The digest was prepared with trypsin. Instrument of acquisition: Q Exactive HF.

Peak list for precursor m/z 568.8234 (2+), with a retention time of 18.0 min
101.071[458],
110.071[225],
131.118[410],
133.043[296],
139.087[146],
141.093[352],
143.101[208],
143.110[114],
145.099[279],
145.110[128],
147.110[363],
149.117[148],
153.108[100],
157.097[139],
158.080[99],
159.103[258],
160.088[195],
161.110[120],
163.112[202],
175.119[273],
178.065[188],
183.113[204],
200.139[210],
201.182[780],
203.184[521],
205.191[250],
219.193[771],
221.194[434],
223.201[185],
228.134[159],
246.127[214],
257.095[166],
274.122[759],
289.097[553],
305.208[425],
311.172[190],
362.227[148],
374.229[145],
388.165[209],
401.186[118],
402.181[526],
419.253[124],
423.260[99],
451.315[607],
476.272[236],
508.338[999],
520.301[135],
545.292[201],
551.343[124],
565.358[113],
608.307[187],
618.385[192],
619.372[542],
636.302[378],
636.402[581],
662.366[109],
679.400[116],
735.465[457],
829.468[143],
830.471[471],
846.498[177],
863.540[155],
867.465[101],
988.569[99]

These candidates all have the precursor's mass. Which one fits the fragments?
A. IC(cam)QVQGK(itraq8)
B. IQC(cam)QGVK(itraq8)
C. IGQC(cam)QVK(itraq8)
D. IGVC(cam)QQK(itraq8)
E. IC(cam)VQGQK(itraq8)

A

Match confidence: 98%
Peak annotations: 508.338 -> y2, 274.122 -> b2, 451.315 -> y1, 636.402 -> y3, 619.372 -> y3-17, 402.181 -> b3, 101.071 -> imm Q, 735.465 -> y4, 133.043 -> imm C(cam), 246.127 -> a2, 388.165 -> internal C(cam)QV, 618.385 -> y3-18, 846.498 -> y5-17, 863.540 -> y5